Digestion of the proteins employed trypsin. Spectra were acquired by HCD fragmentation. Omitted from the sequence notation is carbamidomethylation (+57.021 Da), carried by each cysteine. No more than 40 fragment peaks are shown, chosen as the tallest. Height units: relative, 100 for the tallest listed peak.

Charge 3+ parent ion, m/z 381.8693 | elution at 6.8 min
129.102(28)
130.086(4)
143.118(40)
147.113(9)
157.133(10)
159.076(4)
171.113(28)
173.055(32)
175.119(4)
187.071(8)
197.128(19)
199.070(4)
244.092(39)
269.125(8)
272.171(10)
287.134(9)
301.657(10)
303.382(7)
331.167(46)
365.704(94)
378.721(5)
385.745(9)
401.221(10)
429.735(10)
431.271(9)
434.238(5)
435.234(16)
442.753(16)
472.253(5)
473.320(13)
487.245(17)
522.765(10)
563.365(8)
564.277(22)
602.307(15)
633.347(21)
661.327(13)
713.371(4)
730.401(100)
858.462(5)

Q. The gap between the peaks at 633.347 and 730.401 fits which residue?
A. A residue mass of 97.053, that of proline (P), matches the observed gap of 97.054.

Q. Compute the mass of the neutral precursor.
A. From (m/z − 1.00728) × 3 we get 1142.586 Da.

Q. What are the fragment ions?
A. 147.113: y1; 473.320: y4; 633.347: y5; 730.401: y6; 365.704: y6++; 401.221: y7++; 858.462: y8; 429.735: y8++; 487.245: y9++; 522.765: y10++; 171.113: b2; 129.102: y1-H2O; 130.086: y1-NH3; 713.371: y6-NH3; 143.118: a2; 159.076: internal AD-CO; 173.055: internal DG; 187.071: internal AD; 244.092: internal ADG

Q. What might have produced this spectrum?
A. {"VADGAPCGLRK": "confident"}

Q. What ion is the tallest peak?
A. The peak at m/z 730.401 comes from y6, that is, the last 6 residues (PCGLRK), charge 1+.